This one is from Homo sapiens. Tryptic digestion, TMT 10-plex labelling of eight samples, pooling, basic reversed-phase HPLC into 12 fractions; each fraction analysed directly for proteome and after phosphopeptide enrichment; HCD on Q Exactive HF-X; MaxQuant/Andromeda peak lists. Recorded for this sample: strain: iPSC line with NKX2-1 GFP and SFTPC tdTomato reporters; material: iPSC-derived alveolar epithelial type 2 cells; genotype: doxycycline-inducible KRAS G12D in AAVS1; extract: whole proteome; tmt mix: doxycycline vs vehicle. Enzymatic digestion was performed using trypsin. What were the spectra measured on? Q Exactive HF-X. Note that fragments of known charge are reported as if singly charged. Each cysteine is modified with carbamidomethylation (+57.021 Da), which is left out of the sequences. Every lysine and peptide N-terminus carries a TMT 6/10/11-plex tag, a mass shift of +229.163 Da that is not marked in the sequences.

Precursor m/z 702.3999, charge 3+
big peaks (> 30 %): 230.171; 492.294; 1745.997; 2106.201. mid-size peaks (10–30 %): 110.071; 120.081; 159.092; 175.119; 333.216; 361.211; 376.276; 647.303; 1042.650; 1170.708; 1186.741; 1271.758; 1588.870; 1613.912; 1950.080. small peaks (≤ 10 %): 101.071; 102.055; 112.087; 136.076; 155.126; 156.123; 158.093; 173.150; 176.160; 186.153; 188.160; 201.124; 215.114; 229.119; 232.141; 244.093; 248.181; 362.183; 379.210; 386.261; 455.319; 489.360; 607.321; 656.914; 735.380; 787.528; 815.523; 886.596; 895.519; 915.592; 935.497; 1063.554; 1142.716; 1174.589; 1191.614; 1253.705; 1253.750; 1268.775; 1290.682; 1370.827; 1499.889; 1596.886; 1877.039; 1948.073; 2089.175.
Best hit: MPKVQQTVQDLFGR 0.99
Mods: only the fixed ones | Formula: C88[13C]8H159N23[15N]2O25S | Monoisotopic mass: 2104.1869 Da | Mass error: -4.3 ppm | Bond coverage: 12 of 13 | Species: Homo sapiens | Precursor neutral mass: 2104.178 Da | Residues the ladder does not order: P2-K3
Assignments:
101.071: immonium Q
112.087: immonium R-NH3
120.081: immonium F
158.093: y1-NH3
175.119: y1
215.114: y2-NH3
230.171: intact tag
232.141: y2
333.216: a1
361.211: b1
362.183: y3-NH3
379.210: y3
492.294: y4
607.321: y5
735.380: y6
787.528: a3
815.523: b3
935.497: y8
1042.650: b5
1063.554: y9
1142.716: a6
1170.708: b6
1174.589: y10-NH3
1191.614: y10
1253.750: b7-H2O
1271.758: b7
1290.682: y11
1370.827: b8
1596.886: b10-NH3
1613.912: b10